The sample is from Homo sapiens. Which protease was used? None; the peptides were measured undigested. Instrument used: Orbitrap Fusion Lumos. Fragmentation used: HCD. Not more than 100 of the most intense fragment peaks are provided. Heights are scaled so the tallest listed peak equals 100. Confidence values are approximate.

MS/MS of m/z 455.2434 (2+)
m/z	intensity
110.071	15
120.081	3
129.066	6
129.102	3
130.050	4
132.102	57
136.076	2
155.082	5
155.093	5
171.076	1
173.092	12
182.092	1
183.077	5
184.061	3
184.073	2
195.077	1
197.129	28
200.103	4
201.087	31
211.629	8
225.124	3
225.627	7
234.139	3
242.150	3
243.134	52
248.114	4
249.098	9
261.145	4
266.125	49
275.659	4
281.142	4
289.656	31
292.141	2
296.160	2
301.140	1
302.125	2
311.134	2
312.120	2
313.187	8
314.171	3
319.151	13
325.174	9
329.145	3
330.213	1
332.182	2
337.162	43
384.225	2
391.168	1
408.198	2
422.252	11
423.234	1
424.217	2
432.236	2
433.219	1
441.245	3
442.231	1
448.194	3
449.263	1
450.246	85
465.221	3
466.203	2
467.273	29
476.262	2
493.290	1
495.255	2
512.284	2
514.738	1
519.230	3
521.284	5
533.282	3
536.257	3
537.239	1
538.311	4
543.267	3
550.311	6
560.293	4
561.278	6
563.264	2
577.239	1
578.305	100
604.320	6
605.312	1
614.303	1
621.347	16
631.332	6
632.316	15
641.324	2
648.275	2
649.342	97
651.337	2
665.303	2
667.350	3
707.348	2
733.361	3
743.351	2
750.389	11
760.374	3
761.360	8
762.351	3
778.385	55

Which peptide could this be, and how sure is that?
HQALQAEI 0.99

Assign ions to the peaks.
y1 +I 132.102, y2 +E 261.145, y3 +A 332.182, b2 +HQ 266.125, b3 +A 337.162, b4 +L 450.246, b4++ 225.627, b5 +Q 578.305, b5++ 289.656, b6 +A 649.342, b6++ 325.174, b7 +E 778.385, y2-H2O 243.134, y3-H2O 314.171, y4-H2O 442.231, b2-H2O 248.114, b2-NH3 249.098, b3-H2O 319.151, b4-H2O 432.236, b4-NH3 433.219, b5-H2O 560.293, b5-NH3 561.278, b5-NH3++ 281.142, b6-H2O 631.332, b6-NH3 632.316, b7-H2O 760.374, b7-NH3 761.360, a4 422.252, a5 550.311, a6 621.347, a7 750.389, internal-AE-CO 173.092, internal-AE-H2O 183.077, internal-QA 200.103, internal-AE 201.087, internal-LQ 242.150, internal-QAE-H2O 311.134, internal-QAL 313.187, internal-QAE 329.145, internal-ALQA 384.225, internal-QALQ 441.245, immonium H 110.071

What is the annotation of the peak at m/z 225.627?
The m/z 225.627 peak is b4++, meaning the first 4 residues (HQAL), charge 2+.

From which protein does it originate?
Spectrin alpha chain, non-erythrocytic 1 (SPTAN1, Q13813), residues 826 to 833.